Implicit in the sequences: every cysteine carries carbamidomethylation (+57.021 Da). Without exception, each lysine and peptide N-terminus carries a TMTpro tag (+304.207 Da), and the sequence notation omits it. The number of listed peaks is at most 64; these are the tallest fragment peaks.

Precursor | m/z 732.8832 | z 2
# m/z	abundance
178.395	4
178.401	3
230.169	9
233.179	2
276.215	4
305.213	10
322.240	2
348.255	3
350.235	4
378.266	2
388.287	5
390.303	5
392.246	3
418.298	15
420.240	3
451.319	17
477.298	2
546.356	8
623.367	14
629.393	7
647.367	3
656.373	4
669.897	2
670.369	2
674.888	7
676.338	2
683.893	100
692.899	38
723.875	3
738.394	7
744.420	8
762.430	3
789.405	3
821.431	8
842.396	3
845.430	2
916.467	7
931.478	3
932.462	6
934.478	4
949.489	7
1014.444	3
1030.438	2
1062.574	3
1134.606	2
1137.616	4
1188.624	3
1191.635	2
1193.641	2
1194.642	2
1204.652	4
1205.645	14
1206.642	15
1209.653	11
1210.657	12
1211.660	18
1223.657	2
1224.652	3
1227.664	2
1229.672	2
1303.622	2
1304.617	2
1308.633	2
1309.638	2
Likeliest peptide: IQT[+79.9663]DGDK
ID confidence: secure
Modifications: phosphorylation on T3; Precursor mass error: +0.0 ppm; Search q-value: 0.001; From protein: Protein DBF4 homolog A (DBF4, Q9UBU7); Position in protein: 271-277; Order not shown by the fragments: G5-D6
Interpreted peaks:
305.21 tag ion
390.30 a(1)
418.30 b(1)
451.32 y(1)
546.36 b(2)
623.37 y(3)
629.39 b(3)-98
683.89 precursor-98(2+)
723.88 precursor-18(2+)
738.39 y(4)
744.42 b(4)-98
821.43 y(5)-98
842.40 b(4)
916.47 b(6)-98
949.49 y(6)-98
1014.44 b(6)
1030.44 y(6)-17

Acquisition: Material from Homo sapiens was analysed. Experimental condition: extract: phosphopeptide enrichment (Fe-NTA). Protein cleavage by trypsin. MS/MS on Orbitrap Fusion Lumos, fragmentation by HCD.